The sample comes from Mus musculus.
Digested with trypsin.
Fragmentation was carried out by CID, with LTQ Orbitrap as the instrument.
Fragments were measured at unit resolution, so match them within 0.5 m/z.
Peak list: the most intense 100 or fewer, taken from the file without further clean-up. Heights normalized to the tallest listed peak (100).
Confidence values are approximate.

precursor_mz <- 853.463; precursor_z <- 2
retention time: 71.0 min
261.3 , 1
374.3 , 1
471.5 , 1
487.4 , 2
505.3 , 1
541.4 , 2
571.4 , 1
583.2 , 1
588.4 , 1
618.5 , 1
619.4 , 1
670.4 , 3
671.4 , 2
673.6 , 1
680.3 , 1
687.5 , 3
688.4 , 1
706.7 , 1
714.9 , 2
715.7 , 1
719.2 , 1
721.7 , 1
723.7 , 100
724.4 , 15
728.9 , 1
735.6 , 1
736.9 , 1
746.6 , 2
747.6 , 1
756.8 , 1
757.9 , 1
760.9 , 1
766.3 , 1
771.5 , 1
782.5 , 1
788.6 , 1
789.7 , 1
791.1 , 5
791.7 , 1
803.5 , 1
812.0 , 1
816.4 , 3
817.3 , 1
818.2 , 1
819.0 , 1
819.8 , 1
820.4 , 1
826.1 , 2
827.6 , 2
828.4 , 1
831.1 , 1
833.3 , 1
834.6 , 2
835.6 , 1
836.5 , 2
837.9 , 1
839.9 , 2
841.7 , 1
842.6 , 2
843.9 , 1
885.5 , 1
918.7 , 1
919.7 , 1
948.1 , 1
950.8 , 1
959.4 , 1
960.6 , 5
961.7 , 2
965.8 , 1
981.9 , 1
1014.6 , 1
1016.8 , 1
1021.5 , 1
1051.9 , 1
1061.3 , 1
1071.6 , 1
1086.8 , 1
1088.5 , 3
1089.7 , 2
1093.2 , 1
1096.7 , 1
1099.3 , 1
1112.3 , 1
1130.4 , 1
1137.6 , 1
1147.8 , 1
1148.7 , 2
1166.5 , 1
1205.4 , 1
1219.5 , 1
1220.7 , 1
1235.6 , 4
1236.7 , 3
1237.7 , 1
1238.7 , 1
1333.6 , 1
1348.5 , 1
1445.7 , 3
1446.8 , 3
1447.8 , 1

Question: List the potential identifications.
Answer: FIPIFQGDDSVIIGGK
Estimated confidence: high, 99%

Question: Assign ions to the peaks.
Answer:
723.7 → y14++
960.6 → y10
1235.6 → y12
1088.5 → y11
1236.7 → y12 M+1
961.7 → y10 M+1
1089.7 → y11 M+1

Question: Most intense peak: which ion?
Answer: The ion observed at m/z 723.7 is y14++. It represents the last 14 residues (PIFQGDDSVIIGGK), charge 2+.